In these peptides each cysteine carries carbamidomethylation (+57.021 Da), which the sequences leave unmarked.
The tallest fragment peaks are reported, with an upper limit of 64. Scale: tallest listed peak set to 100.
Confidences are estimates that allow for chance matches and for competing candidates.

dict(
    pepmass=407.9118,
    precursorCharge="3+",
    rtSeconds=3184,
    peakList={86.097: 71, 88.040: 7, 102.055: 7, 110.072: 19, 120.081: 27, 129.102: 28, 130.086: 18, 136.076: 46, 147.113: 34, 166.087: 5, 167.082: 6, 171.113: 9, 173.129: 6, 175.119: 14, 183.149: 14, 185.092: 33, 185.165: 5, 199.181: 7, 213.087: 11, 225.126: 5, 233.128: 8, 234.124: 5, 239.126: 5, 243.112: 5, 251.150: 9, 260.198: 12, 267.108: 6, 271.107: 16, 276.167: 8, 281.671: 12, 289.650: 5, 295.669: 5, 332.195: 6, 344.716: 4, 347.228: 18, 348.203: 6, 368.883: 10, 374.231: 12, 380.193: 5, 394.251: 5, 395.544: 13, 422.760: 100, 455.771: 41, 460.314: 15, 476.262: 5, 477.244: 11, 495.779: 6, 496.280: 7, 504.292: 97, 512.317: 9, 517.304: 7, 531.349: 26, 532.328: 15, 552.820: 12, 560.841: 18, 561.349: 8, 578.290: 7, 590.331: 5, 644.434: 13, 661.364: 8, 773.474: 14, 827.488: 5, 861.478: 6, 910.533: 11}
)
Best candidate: TPLHELALSIK - almost certain, 99%
Calculated monoisotopic mass: 1220.7129 Da | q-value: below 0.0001 | Precursor neutral mass: 1220.714 Da | Order taken from the database: none
Peak annotations: 86.097 imm(L/I) | 102.055 imm(E) | 110.072 imm(H) | 129.102 y_1-H2O | 130.086 y_1-NH3 | 147.113 y_1 | 171.113 a_2 | 225.126 b_4++ | 260.198 y_2 | 289.650 b_5++ | 347.228 y_3 | 348.203 int PLH | 374.231 y_10+++ | 380.193 int LHE | 455.771 y_8++ | 460.314 y_4 | 477.244 int PLHE | 512.317 y_9++ | 531.349 y_5 | 560.841 y_10++ | 578.290 b_5 | 590.331 int PLHEL | 644.434 y_6 | 661.364 int PLHELA | 773.474 y_7 | 910.533 y_8

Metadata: Derived from Nasonia vitripennis. Digestion: trypsin. Spectra were acquired on Q Exactive HF.